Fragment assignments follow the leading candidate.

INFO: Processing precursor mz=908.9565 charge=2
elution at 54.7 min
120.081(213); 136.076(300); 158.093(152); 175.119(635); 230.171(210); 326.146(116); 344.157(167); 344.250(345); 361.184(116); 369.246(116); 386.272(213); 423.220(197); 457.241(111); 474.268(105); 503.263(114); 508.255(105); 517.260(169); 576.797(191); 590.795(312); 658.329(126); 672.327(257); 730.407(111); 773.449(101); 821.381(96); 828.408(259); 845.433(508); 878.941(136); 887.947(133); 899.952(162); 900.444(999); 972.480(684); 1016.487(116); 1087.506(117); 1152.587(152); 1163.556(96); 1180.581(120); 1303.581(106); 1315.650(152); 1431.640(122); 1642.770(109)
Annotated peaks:
120.081	immonium F
136.076	immonium Y
158.093	y1-NH3
175.119	y1
230.171	whole tag
344.157	y3-NH3
361.184	y3
386.272	b1
457.241	y4-NH3
474.268	y4
508.255	b7-H2O(2+)
517.260	b7(2+)
590.795	b8(2+)
672.327	b9(2+)
730.407	b4
828.408	b5-NH3
845.433	b5
899.952	precursor-H2O(2+)
900.444	precursor-NH3(2+)
972.480	y8
1016.487	b7-NH3
1087.506	y9
1152.587	a8
1163.556	b8-NH3
1180.581	b8
1303.581	y11
1431.640	y12
Suggested sequence: [+229.1629]-RQSEDSTFYLGER
Match confidence: 99%
Modifications: a TMT 6/10/11-plex tag on the N-terminus | Calculated mass: 1815.8954 Da | Error: +1.7 ppm | Backbone bonds with an ion: 9 of 12 | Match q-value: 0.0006 | Observed mass: 1815.898 Da | Residues whose order the peaks leave open: S3-E4, S6-T7, G11-E12

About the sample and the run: The analysed material came from Homo sapiens. Enzymatic digestion was performed using trypsin. Fragmentation: HCD; instrument: Q Exactive.